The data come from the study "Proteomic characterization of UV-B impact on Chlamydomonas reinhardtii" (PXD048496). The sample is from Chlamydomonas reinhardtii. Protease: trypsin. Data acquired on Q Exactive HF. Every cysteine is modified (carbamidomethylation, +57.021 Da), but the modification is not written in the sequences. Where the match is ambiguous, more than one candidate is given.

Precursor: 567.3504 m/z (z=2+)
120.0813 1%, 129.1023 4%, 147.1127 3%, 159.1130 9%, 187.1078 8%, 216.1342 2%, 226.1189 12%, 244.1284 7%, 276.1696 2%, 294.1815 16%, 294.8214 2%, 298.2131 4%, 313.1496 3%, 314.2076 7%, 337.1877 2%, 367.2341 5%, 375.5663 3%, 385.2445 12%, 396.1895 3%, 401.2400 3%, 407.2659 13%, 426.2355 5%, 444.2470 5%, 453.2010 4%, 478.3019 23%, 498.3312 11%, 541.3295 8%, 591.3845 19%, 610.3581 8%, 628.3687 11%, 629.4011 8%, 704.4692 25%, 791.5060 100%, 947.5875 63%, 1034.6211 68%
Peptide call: VSGVSLLALFK
Probability correct: 99%
Modifications: none; Molecular formula: C54H92N12O14; Precursor error: +0.6 ppm; Matched intensity: 84%; Cleavages seen: 10 of 10
Peak assignments:
- y7, 791.5060
- y10, 1034.6211
- y9, 947.5875
- y6, 704.4692
- y4, 478.3019
- y5, 591.3845
- y2, 294.1815
- y3, 407.2659
- b3-18, 226.1189
- internal SLLA, 385.2445
- a2, 159.1130
- b2, 187.1078
- internal SLL, 314.2076
- b3, 244.1284
- y1-18, 129.1023
- internal LLA, 298.2131
- y1, 147.1127
- y2-18, 276.1696
- a3, 216.1342
- imm(F), 120.0813